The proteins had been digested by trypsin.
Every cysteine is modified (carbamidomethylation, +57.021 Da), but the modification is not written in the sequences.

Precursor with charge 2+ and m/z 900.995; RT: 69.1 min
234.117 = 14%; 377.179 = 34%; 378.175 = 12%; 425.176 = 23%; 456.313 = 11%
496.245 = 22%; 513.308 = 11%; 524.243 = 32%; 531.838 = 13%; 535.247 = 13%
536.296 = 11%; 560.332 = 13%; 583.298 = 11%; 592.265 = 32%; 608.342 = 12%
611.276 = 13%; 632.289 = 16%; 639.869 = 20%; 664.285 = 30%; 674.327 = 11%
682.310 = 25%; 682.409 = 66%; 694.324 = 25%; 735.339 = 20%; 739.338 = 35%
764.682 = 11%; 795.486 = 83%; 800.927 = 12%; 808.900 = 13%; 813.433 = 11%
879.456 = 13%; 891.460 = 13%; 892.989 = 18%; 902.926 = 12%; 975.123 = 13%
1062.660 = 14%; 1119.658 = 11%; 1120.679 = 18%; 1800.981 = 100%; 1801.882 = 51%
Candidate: VYNFSAGPAVLPEPVLK
Confidence: 99%
Alternatives: none
Modified residues: none
Monoisotopic mass: 1799.9822 Da
Explained intensity: 51%
Cleavages seen: 8 of 16
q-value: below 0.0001
Neutral mass: 1799.975 Da
Order not fixed by the main ion series: V1-N3, P8-V10, P12-E13, P14-K17
Ions assigned:
377.179  b3
425.176  int(YNF)
456.313  y4
524.243  b4
531.838  y10^2
560.332  y11^2
611.276  b5
682.310  b6
682.409  y6
739.338  b7
795.486  y7
1062.660  y10
1119.658  y11
1800.981  p